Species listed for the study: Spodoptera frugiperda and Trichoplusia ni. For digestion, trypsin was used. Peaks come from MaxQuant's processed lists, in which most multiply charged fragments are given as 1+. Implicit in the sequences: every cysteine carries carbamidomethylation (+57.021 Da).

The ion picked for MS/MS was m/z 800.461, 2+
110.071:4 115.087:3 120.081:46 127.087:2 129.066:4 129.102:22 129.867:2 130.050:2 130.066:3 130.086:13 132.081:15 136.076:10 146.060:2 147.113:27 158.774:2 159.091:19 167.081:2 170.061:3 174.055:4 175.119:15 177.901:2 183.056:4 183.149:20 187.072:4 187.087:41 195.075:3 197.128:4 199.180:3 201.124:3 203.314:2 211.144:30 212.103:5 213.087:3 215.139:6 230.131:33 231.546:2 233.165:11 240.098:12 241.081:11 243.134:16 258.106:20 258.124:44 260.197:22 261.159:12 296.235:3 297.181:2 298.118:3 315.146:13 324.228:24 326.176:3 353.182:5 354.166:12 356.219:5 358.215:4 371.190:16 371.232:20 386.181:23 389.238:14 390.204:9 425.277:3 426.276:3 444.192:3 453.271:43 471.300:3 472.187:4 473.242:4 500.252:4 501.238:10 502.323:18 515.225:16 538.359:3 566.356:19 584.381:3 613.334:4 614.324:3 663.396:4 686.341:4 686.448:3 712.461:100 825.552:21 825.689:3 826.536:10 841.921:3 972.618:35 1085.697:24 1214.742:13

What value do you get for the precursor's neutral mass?
With 1.00728 as the proton mass, (m/z − 1.00728) × 2 = 1598.907 Da.

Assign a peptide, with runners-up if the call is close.
AWQELFLPIIELK [almost certain, 99%]

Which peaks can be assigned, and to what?
120.08  Imm-F
129.10  y1-H2O
130.09  y1-NH3
147.11  y1
159.09  Imm-W
183.15  internal LP-CO
211.14  internal LP
215.14  internal EL-CO
230.13  a2
233.17  internal LF-CO
243.13  internal EL
258.12  b2
260.20  y2
261.16  internal LF
315.15  internal WQ
324.23  internal LPI
353.18  internal QEL-H2O
356.22  internal IIE
358.22  internal FLP
371.19  internal QEL
371.23  y3-H2O
386.18  b3
389.24  y3
390.20  internal ELF
453.27  internal PIIE
471.30  internal LFLP
502.32  y4
515.23  b4
566.36  internal PIIEL
663.40  y11-NH3 2+
712.46  y6
825.55  y7
972.62  y8
1085.70  y9
1214.74  y10

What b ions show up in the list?
b2, b3 and b4.

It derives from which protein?
SFRICE_003104 (SFRICE_003104, A0A2H1VGH5, Spodoptera frugiperda), residues 253 to 265 (other genes whose proteins hold it: 2).

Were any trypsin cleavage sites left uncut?
There are none.

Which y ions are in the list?
y1, y2, y3, y4, y6, y7, y8, y9 and y10.